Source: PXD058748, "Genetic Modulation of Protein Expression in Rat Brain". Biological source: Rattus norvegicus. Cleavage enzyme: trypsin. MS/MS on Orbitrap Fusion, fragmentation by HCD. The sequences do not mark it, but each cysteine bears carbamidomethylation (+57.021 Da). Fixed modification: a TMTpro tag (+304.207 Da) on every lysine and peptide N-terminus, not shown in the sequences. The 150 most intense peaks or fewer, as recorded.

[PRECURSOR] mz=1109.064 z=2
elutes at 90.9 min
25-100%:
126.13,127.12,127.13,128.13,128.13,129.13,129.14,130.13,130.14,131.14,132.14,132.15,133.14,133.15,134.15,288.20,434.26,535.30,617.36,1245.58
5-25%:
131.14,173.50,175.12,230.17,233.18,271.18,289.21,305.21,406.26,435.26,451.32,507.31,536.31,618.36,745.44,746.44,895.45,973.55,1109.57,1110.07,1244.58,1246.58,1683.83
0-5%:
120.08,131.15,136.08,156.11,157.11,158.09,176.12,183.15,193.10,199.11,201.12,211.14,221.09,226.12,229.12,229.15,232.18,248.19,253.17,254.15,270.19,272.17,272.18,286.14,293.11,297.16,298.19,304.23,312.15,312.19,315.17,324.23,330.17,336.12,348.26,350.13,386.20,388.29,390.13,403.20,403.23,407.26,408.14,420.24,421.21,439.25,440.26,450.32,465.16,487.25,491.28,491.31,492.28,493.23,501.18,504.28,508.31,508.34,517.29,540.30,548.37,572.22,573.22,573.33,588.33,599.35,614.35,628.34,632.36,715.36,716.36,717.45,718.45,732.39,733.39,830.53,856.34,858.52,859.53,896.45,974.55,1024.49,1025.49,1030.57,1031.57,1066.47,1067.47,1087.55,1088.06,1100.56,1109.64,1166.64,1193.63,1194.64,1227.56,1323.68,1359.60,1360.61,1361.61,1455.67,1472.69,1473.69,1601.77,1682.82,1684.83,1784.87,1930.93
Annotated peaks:
y1 +R: 175.12
y2 +L: 288.20
y3 +D: 403.23
y4 +T: 504.28
y5 +I: 617.36
y6 +D: 732.39
y7 +Y: 895.45
y8 +E: 1024.49
y10 +GY: 1244.58
y11 +D: 1359.60
y12 +L: 1472.69
y14 +PI: 1682.82
b1 +E: 434.26
b2 +T: 535.30
b3 +P: 632.36
b4 +I: 745.44
b5 +L: 858.52
b6 +D: 973.55
b7 +G: 1030.57
b8 +Y: 1193.63
y1-H2O: 157.11
y1-NH3: 158.09
y2-H2O: 270.19
y2-NH3: 271.18
y3-NH3: 386.20
y4-NH3: 487.25
y5-H2O: 599.35
y6-NH3: 715.36
y10-NH3: 1227.56
y12-NH3: 1455.67
b2-H2O: 517.29
b3-H2O: 614.35
a1: 406.26
a2: 507.31
a4: 717.45
a5: 830.53
parent-NH3++: 1100.56
internal PI-CO: 183.15
internal GY-CO: 193.10
internal TP: 199.11
internal LD-CO: 201.12
internal PI: 211.14
internal GY: 221.09
internal LD: 229.12
internal LDG: 286.14
internal YE: 293.11
internal DIT-H2O: 312.15
internal TPI: 312.19
internal PIL: 324.23
internal DIT: 330.17
internal DGY: 336.12
internal GYE: 350.13
internal EYD-H2O: 390.13
internal EYD: 408.14
internal PILD: 439.25
internal DGYE: 465.16
internal YDIT: 493.23
Y immonium: 136.08
intact tag: 305.21
reporter ion: 126.13
reporter ion: 127.12
reporter ion: 127.13
reporter ion: 128.13
reporter ion: 128.13
reporter ion: 129.13
reporter ion: 129.14
reporter ion: 130.13
reporter ion: 130.14
reporter ion: 131.14
reporter ion: 131.14
reporter ion: 131.15
reporter ion: 132.14
reporter ion: 132.15
reporter ion: 133.14
reporter ion: 133.15
reporter ion: 134.15
y1 M+1: 176.12
y2-NH3 M+1: 272.18
y2 M+1: 289.21
a1 M+1: 407.26
b1 M+1: 435.26
internal PILD M+1: 440.26
a2 M+1: 508.31
b2 M+1: 536.31
y5 M+1: 618.36
a4 M+1: 718.45
y6 M+1: 733.39
b4 M+1: 746.44
b5 M+1: 859.53
y7 M+1: 896.45
b6 M+1: 974.55
b7 M+1: 1031.57
b8 M+1: 1194.64
y10 M+1: 1245.58
y10 M+2: 1246.58
y11 M+1: 1360.61
y11 M+2: 1361.61
Best candidate: ETPILDGYEYDITDLR
How sure: 99%
Modified residues: only the fixed ones; Chemical formula: C93[13C]7H154N20[15N]2O34; Monoisotopic mass: 2216.1173 Da; Intensity explained: 87%; Bonds covered: 15 of 15; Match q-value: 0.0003; Observed mass: 2216.113 Da; Stretches of unproven order: none